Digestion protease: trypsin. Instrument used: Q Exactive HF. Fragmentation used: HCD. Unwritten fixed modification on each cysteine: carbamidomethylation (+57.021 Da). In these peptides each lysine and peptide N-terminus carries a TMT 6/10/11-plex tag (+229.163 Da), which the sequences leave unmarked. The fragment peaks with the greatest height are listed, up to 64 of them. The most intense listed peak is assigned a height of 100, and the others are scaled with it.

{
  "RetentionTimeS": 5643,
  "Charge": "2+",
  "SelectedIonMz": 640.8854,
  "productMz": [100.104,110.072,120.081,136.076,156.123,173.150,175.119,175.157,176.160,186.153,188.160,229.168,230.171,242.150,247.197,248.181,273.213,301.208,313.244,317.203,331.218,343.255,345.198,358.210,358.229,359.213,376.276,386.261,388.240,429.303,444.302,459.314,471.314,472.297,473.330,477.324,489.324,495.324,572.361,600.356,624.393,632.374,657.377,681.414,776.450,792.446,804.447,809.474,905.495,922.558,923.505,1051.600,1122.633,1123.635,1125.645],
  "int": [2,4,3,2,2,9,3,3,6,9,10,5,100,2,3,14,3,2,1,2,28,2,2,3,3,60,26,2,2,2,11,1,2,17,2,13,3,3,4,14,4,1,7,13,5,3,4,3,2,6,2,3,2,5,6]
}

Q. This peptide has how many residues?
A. Number of residues: 7.

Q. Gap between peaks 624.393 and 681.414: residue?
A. gap=57.021; residue=glycine (G); residue mass=57.021

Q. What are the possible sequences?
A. EIQGFTK
Conf.: very strong, 99%
Not ruled out: nothing close

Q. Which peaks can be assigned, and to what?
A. 230.171 -> whole tag | 359.213 -> b1 | 331.218 -> a1 | 376.276 -> y1 | 472.297 -> b2 | 600.356 -> b3 | 681.414 -> y4 | 477.324 -> y2 | 444.302 -> a2 | 657.377 -> b4 | 922.558 -> y6 | 776.450 -> a5 | 572.361 -> a3 | 804.447 -> b5 | 624.393 -> y3 | 809.474 -> y5 | 792.446 -> y5-17 | 120.081 -> Imm-F | 905.495 -> b6 | 242.150 -> internal IQ | 459.314 -> y2-18 | 632.374 -> p-17^2+

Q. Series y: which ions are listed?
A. y1, y2, y3, y4, y5 and y6.

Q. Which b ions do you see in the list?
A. b1, b2, b3, b4, b5 and b6.